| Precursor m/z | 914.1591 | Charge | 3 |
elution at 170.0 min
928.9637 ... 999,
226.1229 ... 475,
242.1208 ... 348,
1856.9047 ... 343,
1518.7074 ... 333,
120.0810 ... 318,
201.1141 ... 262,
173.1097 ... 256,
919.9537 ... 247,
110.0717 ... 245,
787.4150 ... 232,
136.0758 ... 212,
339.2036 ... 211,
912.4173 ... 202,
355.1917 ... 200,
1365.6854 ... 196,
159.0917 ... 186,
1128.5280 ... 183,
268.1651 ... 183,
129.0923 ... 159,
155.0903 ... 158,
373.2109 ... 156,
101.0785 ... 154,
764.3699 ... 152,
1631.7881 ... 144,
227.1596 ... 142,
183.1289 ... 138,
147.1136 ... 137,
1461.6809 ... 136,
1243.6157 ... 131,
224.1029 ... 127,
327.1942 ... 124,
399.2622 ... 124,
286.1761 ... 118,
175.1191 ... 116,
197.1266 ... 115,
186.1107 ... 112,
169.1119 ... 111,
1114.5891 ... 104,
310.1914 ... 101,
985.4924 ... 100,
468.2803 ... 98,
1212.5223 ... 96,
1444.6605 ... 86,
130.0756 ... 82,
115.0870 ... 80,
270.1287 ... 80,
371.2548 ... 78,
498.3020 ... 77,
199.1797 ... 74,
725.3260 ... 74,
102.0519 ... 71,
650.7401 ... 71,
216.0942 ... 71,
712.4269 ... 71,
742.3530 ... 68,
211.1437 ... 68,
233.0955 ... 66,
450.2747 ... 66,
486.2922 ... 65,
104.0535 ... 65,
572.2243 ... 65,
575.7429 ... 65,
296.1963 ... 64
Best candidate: ATSILLTAIPQIGSMEWTDTLHTLK [fairly high, 95%]
PTMs: none; Chemical formula: C123H202N30O38S; Calculated monoisotopic mass: 2739.4517 Da; Precursor error: +1.4 ppm; Matched intensity: 41%; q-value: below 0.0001; Protein match: S-methyl-5'-thioadenosine phosphorylase (MTAP, A0A8V0X6U4); Residues the ladder does not order: A1-I4, L6-A8, P10-Q11, S14-M15, W17-D19, T20-L21, H22-L24
Assignments: 104.0535 (imm M); 110.0717 (imm H); 147.1136 (y1+); 159.0917 (imm W); 268.1651 (internal-LTA-H2O); 286.1761 (internal-LTA); 355.1917 (b4-H2O+); 373.2109 (b4+); 468.2803 (b5-H2O+); 486.2922 (b5+); 498.3020 (y4+); 712.4269 (y6+); 919.9537 (y16-H2O++); 928.9637 (y16++); 985.4924 (y17++); 1114.5891 (y9+); 1243.6157 (y10+); 1444.6605 (y12-NH3+); 1461.6809 (y12+); 1518.7074 (y13+); 1631.7881 (y14+); 1856.9047 (y16+)

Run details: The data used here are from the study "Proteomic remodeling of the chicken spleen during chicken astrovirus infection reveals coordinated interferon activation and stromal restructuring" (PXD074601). Organism: Gallus gallus. Spleen homogenized in SDS buffer, FASP digestion with trypsin/LysC after TCEP reduction and MMTS alkylation; nanoAcquity UPLC RP-18 160 min gradient, Q Exactive, data-dependent top-12 MS/MS, label-free quantification. Experimental condition: strain: specific-pathogen-free White Leghorn; material: spleen; time: 4 days post-infection. The digestion used trypsin. The measurements were made on Q Exactive.